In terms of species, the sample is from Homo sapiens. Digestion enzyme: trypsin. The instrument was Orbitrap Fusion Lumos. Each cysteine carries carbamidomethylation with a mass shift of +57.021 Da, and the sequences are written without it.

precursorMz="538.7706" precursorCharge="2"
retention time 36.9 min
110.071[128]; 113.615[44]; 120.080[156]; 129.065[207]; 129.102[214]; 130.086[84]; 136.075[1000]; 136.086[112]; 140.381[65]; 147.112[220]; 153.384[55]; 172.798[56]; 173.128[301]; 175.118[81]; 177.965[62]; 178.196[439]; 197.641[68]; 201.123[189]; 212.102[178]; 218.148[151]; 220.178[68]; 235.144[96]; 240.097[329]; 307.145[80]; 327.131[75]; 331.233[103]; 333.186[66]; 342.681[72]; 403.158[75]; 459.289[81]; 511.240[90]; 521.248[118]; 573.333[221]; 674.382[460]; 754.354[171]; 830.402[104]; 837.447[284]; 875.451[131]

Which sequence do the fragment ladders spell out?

Precursor m/z 538.7706 at 2+ works out to 1075.527 Da neutral mass.

y series (read from the C-terminus; start 19.018, water plus a proton):
y1 147.112: +128.094 = K
y2 218.148: +71.036 = A
y3 331.233: +113.085 = L/I
y4 459.289: +128.056 = Q
y5 573.333: +114.044 = N
y6 674.382: +101.049 = T
y7 837.447: +163.065 = Y
From the last y ion to the whole peptide (MH+): 239.09 = residues not identified by this step

b ions read from the N-terminal end; the starting point is a proton (1.007):
b(n) 240.097: +239.090 = residues not identified by this step
b(n) 403.158: +163.061 = Y

These singly charged ions give only part of the sequence: [239.090 Da]YTNQLAK. L = Leu or Ile.

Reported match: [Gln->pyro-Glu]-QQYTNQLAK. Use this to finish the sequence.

Gap 239.090 -> [Gln->pyro-Glu]-QQ (239.091)
Total: 1075.530 Da calculated, 1075.527 Da from the precursor.

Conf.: confident
Peak assignments: 129.102 is y1-18, 130.086 is y1-17, 136.075 is imm(Y), 147.112 is y1, 201.123 is y2-17, 212.102 is a2, 218.148 is y2, 240.097 is b2, 331.233 is y3, 403.158 is b3, 459.289 is y4, 573.333 is y5, 674.382 is y6, 837.447 is y7